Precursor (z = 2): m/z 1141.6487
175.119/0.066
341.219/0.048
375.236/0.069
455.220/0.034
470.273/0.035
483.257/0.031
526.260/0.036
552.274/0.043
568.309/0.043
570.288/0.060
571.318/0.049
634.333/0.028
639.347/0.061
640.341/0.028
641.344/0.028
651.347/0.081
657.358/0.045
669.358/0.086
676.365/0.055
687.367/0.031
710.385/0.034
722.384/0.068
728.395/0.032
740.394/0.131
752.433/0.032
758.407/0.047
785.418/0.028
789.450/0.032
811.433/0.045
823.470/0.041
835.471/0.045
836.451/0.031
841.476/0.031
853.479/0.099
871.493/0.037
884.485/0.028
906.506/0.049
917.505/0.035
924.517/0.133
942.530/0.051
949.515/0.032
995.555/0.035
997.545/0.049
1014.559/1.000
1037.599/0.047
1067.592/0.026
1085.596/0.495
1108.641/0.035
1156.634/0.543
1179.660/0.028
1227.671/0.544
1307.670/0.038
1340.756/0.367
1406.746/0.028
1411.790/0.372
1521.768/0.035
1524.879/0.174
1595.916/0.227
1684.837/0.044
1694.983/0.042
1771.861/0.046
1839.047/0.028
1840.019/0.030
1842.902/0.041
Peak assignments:
mz,ion
175.12,y1 +R
375.24,y3 +SL
676.37,y6 +TAE
789.45,y7 +I
917.51,y9 +GA
1014.56,y10 +P
1085.60,y11 +A
1156.63,y12 +A
1227.67,y13 +A
1340.76,y14 +L
1411.79,y15 +A
1524.88,y16 +L
1595.92,y17 +A
1694.98,y18 +V
1839.05,y20 +GS
687.37,b8
758.41,b9 +A
871.49,b10 +L
942.53,b11 +A
1067.59,y11-H2O
483.26,b6-H2O
570.29,b7-H2O
669.36,b8-H2O
740.39,b9-H2O
853.48,b10-H2O
924.52,b11-H2O
1037.60,b12-H2O
1108.64,b13-H2O
Assignment: TLAGTGSVALALAAAPGAITAESLR - 0.90
Chemical formula: C99H172N28O33; Explained intensity: 77%; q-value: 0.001; Source protein: Probable cytosol aminopeptidase (pepA, Q0RFF5)

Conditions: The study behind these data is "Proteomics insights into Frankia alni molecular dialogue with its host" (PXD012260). Biological source: Frankia alni ACN14a. Sample details: strain: ACN14a. The protein sample was treated with trypsin for digestion. The instrument used was Q Exactive.